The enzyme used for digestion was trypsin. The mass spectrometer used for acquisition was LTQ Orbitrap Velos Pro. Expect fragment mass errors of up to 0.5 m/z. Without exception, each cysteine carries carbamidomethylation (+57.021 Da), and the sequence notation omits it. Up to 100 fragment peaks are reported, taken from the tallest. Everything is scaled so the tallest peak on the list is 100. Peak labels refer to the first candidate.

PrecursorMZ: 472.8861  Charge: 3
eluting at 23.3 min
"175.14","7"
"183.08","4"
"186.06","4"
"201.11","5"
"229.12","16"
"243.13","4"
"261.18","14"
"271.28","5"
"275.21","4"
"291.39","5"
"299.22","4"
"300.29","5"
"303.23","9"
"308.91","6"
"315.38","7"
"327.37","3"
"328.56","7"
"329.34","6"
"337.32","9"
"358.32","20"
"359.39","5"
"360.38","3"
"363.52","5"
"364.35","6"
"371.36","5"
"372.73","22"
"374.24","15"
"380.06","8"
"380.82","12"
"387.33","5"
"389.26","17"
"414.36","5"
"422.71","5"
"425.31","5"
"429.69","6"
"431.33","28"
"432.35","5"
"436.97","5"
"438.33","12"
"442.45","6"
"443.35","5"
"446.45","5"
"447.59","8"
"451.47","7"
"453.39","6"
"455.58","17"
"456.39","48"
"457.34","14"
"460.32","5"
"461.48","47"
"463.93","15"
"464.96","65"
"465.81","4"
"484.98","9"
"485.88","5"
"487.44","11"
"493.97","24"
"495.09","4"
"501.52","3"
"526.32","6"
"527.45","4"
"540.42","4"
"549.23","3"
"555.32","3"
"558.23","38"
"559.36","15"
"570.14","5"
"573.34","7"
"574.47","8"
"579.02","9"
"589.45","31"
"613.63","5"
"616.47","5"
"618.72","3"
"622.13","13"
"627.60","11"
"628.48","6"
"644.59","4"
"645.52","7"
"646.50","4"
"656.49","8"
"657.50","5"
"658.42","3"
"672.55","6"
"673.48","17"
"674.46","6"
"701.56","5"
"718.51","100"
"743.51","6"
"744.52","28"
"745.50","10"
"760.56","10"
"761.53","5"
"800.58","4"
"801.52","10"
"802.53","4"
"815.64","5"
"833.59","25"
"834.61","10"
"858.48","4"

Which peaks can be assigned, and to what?
y1+ (175.14) | b2+ (261.18) | y2+ (303.23) | y6++ (337.32) | b6++ (372.73) | y7++ (380.82) | y3+ (431.33) | y3+ M+1 (432.35) | b9-H2O++ (484.98) | b9++ (493.97) | b4+ (526.32) | b10++ (558.23) | y4+ (559.36) | y10++ (579.02) | y5+ (616.47) | b11++ (622.13) | y11++ (627.60) | y6+ (673.48) | y6+ M+1 (674.46) | b6+ (744.52) | b6+ M+1 (745.50) | y7+ (760.56) | y7+ M+1 (761.53) | b7+ (801.52) | b7+ M+1 (802.53) | b8+ (858.48)

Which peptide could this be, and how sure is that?
YPHQMSGGQQQR
Probability correct: 99%
Not ruled out: none

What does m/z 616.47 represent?
The annotation at m/z 616.47 is y5+, which stands for the last 5 residues (GQQQR), charge 1+.

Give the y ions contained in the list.
y1, y2, y3, y4, y5, y6, y7, y10 and y11.

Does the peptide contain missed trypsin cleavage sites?
None were missed.

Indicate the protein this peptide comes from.
ABC transporter domain-containing protein (TS59_0030, A0AAE2EIN9, Mycoplasma mycoides), residues 245 to 256.